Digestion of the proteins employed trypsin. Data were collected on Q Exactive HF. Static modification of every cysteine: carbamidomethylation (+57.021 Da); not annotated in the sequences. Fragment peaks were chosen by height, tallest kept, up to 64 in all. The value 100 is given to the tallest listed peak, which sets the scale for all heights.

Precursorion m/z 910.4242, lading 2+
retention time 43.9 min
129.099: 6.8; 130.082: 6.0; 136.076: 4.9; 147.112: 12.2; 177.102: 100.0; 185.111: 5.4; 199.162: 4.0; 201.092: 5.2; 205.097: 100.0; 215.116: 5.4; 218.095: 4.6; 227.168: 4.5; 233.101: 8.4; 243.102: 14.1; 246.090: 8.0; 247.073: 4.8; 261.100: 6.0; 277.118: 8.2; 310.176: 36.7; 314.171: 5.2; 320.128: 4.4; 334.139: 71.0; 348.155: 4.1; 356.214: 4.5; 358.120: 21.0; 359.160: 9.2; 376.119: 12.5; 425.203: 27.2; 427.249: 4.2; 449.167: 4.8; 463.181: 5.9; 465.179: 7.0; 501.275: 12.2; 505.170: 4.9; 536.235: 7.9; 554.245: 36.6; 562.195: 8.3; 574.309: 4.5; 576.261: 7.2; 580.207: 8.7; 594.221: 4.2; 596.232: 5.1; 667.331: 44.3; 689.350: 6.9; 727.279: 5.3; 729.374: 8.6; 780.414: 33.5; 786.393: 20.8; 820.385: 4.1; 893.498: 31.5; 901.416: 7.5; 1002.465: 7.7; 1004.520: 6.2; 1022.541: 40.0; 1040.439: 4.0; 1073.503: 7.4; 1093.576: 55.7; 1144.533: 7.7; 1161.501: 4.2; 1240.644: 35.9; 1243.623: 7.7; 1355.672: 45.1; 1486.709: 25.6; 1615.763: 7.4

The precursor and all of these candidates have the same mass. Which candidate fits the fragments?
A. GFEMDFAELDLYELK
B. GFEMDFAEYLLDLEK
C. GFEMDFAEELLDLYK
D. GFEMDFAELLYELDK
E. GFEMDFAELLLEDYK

Option E.

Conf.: firm
Assignments: 177.102 a2; 205.097 b2; 334.139 b3; 1093.576 y9; 1355.672 y11; 667.331 y5; 1022.541 y8; 310.176 y2; 554.245 y4; 1240.644 y10; 780.414 y6; 893.498 y7; 425.203 y3; 1486.709 y12; 376.119 internal EMD; 147.112 y1; 580.207 b5; 562.195 b5-H2O; 277.118 internal FE; 536.235 y4-H2O; 901.416 prec-H2O++; 1615.763 y13; 465.179 b4; 1004.520 y8-H2O; 463.181 internal DFAE; 727.279 b6; 314.171 internal AEL; 136.076 imm. Y; 247.073 internal MD; 348.155 internal FAE; 1040.439 b9
Looks chimeric with: NMITGAAQMDGAILVVAATDGPMPQTR/3 at m/z 910.45, with 246.090 b2; 501.275 y4; 729.374 y6; 786.393 y7; 1002.465 y9; 1073.503 y10; 1161.501 b12